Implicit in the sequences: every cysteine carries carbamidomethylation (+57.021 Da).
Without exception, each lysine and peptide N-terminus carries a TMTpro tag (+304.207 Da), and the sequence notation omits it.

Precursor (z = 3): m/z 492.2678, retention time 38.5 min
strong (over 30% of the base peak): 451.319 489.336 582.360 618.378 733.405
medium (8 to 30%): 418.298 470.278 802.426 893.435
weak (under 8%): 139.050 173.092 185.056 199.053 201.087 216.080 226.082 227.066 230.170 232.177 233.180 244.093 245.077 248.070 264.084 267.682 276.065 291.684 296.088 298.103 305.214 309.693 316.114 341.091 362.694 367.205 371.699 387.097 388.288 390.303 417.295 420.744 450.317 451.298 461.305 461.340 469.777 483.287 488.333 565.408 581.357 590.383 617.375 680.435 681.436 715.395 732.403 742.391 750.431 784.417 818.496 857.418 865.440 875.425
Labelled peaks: 451.319 y1, 582.360 y2, 291.684 y2++, 742.391 y3, 371.699 y3++, 857.418 y4, 418.298 b1, 489.336 b2, 618.378 b3, 733.405 b4, 893.435 b5, 715.395 b4-H2O, 875.425 b5-H2O, 390.303 a1, 461.340 a2, 590.383 a3, 865.440 a5, 173.092 int(AE-CO), 201.087 int(AE), 227.066 int(ED-H2O), 245.077 int(ED), 248.070 int(DC-CO), 276.065 int(DC), 298.103 int(AED-H2O), 316.114 int(AED), 305.214 tag ion
Interpretation: LAEDCMK
How sure: 99%
Chemical formula: C50[13C]14H109N11[15N]4O19S2
Precursor mass error: -0.1 ppm
Backbone bonds with an ion: 6 of 6
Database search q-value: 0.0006
Protein: Syntaxin-binding protein 1 (Stxbp1, O08599)
Taxon: Mus musculus
Observed mass: 1473.782 Da
Residues the ladder does not order: none

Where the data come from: Species of origin: Mus musculus. The peptides come from proteins digested with trypsin. Fragmentation: HCD.